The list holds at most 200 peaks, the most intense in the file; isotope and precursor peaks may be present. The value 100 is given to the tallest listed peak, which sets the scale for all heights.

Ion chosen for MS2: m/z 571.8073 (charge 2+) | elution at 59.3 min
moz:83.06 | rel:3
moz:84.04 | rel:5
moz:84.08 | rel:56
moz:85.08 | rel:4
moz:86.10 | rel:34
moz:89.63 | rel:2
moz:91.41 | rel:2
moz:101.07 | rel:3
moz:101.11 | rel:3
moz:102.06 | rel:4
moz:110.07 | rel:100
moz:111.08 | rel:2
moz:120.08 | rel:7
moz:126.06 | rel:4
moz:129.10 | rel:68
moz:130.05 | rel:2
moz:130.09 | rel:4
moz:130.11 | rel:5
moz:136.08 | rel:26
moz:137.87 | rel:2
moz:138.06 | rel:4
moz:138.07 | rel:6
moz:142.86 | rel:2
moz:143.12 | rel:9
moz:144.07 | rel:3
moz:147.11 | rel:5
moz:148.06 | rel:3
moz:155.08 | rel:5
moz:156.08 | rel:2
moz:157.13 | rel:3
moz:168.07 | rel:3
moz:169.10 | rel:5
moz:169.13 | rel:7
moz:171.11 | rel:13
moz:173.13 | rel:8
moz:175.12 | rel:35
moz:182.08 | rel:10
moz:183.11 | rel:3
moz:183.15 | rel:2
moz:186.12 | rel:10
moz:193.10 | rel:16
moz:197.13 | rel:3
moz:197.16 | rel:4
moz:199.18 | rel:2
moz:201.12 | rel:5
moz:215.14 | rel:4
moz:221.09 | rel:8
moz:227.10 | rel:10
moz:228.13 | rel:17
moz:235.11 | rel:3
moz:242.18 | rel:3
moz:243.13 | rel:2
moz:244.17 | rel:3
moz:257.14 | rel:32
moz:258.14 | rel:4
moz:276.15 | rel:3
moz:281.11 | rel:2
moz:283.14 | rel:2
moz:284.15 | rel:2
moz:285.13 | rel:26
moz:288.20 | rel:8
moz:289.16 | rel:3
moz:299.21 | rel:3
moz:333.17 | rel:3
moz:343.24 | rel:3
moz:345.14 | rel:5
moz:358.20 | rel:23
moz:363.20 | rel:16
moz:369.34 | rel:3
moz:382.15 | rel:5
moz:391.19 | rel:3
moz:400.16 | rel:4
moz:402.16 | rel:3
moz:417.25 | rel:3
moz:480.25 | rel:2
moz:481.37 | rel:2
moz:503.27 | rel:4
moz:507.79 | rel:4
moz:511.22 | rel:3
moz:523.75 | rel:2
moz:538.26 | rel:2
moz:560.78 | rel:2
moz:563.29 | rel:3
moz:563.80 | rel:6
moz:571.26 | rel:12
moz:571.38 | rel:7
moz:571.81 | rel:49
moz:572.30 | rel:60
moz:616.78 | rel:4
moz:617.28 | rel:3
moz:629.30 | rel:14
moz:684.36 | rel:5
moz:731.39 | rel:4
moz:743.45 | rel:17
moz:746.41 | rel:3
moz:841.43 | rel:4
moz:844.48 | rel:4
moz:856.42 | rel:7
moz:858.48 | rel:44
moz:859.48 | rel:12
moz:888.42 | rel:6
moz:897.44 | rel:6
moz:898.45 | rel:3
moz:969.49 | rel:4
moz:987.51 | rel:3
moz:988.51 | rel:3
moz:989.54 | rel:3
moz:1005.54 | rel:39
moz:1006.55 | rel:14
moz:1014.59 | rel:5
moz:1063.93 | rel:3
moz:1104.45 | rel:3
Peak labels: [(175.12, "y1"), (743.45, "y6"), (858.48, "y7"), (1005.54, "y8"), (503.27, "y8(2+)"), (285.13, "b2"), (400.16, "b3"), (988.51, "y8-NH3"), (382.15, "b3-H2O"), (257.14, "a2"), (563.29, "p-NH3(2+)"), (571.81, "p(2+)"), (84.08, "imm(K-NH3)"), (86.10, "imm(L/I)"), (101.11, "imm(K)"), (110.07, "imm(H)"), (120.08, "imm(F)"), (85.08, "imm(K-NH3) M+1"), (111.08, "imm(H) M+1"), (258.14, "a2 M+1"), (859.48, "y7 M+1"), (1006.55, "y8 M+1")]
Possible sequences:
  HFDLNNVKR	85%
Modified residues: none; Calculated monoisotopic mass: 1141.5992 Da; Precursor error: +0.7 ppm; Matched intensity: 46%; Bond coverage: 4 of 8; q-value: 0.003

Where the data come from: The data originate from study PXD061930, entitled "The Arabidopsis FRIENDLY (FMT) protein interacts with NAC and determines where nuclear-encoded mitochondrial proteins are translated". In terms of species, the sample is from Arabidopsis thaliana. Sample details: material: seedlings; time: 8 days growth, 6 h biotin labelling; medium: liquid medium; extract: streptavidin-purified biotinylated proteins, on-bead trypsin digest. The peptides result from digestion with trypsin. The instrument used was Q Exactive Plus.